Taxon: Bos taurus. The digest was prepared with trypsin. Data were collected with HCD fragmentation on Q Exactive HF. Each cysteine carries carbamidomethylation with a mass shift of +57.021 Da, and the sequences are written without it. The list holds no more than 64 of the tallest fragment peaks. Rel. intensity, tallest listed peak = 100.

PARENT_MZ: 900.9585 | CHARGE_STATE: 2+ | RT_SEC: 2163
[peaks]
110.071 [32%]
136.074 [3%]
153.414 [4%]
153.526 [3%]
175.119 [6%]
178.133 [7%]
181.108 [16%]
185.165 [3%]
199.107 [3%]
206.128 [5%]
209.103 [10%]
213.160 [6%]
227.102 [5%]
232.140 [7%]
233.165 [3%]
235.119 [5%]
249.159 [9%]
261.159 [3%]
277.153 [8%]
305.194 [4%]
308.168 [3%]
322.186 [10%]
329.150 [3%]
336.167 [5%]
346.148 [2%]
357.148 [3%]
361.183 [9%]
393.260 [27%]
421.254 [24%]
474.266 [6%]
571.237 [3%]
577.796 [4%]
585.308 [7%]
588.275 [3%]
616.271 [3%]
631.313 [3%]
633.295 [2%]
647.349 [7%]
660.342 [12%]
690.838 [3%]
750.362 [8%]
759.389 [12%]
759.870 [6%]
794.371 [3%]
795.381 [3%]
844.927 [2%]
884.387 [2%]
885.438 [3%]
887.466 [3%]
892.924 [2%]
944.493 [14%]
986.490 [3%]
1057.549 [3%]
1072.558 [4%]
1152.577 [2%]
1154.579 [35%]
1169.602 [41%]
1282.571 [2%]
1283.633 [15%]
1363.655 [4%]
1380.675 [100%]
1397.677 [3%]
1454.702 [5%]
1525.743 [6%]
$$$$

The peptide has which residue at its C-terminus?
R, arginine.

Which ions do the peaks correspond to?
y1	175.119
y2	322.186
y7	885.438
y8	986.490
y10	1154.579
y10²⁺	577.796
y11	1283.633
y12	1380.675
y12²⁺	690.838
b2	213.160
b4	421.254
b6	647.349
y12-NH3	1363.655
y13-H2O²⁺	750.362
a2	185.165
a4	393.260
int(AH-CO)	181.108
int(PE-CO)	199.107
int(AH)	209.103
int(PE)	227.102
int(HP)	235.119
int(VAH)	308.168
imm. H	110.071
imm. Y	136.074

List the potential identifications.
1. LVAHPEPATGYTLEFR [good]

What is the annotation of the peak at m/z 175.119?
m/z 175.119 corresponds to y1, i.e. the last residue (R), charge 1+.

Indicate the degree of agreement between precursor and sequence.
The calculated value is m/z 900.9676, and the resulting error is -10.1 ppm.

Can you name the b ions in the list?
b2, b4 and b6.